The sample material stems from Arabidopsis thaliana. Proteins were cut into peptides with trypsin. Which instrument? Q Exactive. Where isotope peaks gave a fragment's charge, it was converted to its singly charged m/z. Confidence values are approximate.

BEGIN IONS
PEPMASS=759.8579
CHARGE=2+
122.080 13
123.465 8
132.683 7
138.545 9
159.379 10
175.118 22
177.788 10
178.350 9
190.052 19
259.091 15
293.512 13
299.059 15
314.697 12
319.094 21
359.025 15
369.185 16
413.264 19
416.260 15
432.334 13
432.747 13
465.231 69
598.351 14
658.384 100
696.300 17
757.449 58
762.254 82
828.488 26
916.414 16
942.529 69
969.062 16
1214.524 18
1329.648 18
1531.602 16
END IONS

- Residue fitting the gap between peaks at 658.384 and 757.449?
  The difference is 99.065, which corresponds to valine (V), residue mass 99.068.

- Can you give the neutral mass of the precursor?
  1517.701 Da, calculated as (m/z − 1.00728) × 2.

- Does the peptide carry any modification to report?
  The answer is yes: acetylation on the N-terminus and oxidation on M1.

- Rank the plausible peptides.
  (+42.01)-M(+15.99)EEENAVEILQR (almost certain)

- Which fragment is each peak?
  175.118  y1+ +R
416.260  y3+ +LQ
658.384  y5+ +EI
757.449  y6+ +V
828.488  y7+ +A
942.529  y8+ +N
1329.648  y11+ +EEE
190.052  b1+ +(+42.01)-M(+15.99)
319.094  b2+ +E
762.254  b6+
259.091  int(EE)

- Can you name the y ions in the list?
  y1, y3, y5, y6, y7, y8 and y11.

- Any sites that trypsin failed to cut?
  Zero.

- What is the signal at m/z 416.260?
  What appears at m/z 416.260 is y3+, namely the last 3 residues (LQR), charge 1+.